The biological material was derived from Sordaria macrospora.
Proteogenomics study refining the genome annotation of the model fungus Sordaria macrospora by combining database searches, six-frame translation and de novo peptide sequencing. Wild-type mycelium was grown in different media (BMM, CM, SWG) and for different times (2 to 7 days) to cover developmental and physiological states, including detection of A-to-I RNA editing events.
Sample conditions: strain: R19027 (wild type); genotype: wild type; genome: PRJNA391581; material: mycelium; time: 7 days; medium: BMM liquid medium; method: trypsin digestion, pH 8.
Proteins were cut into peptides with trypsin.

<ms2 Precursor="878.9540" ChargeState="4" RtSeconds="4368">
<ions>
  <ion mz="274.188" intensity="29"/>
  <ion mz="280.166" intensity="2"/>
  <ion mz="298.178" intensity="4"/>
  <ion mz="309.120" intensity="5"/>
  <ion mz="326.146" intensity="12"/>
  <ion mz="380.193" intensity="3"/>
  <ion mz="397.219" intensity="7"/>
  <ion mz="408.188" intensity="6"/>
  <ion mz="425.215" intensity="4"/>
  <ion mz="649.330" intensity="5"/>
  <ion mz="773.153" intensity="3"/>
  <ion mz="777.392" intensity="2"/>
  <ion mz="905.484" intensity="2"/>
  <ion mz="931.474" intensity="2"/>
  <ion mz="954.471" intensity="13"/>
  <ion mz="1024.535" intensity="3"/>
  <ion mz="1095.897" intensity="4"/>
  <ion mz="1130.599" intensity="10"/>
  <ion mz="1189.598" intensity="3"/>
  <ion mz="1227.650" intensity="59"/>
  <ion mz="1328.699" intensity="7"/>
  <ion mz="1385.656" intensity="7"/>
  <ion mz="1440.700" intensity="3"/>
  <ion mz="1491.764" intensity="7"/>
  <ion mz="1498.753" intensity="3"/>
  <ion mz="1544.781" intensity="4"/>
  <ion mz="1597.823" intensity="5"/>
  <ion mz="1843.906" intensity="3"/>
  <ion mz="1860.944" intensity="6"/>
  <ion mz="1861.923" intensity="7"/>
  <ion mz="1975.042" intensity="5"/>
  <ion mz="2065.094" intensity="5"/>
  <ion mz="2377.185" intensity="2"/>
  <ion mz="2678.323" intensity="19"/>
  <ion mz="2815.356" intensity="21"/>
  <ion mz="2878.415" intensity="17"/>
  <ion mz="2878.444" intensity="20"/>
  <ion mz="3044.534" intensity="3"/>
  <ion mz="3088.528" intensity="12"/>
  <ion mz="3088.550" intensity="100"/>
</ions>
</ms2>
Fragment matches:
- y10, 1227.65
- y2, 274.19
- y24, 2878.44
- y22, 2678.32
- b3, 326.15
- y9, 1130.60
- y11, 1328.70
- a4, 397.22
- y12, 1491.76
- b4-NH3, 408.19
- b3-NH3, 309.12
- y16, 1975.04
- y5, 649.33
- b4, 425.22
- y26^2, 1544.78
- internal-PIS, 298.18
- y6-H2O^2, 380.19
- y6, 777.39
- y7, 905.48
- internal-PIS-H2O, 280.17
- y19, 2377.19
First choice: NNPVPISISVDTWDRDIVYTPPQKQPYDVR
Confidence in the match: 90%
Alternatives: none close
PTMs: none | Elemental formula: C158H242N42O49 | Monoisotopic mass: 3511.7736 Da | Precursor error: +3.8 ppm | Explained intensity: 49% | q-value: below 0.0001 | Protein: Biotin carboxylase (SMACR_09567, A0A8S8ZG96) | Position in protein: 1838-1867 | Observed mass: 3511.787 Da | Residues the ladder does not order: N1-P3, P5-I6, S7-I8, S9-D11, T12-D14, R15-V18, P22-Q23, P26-D28, V29-R30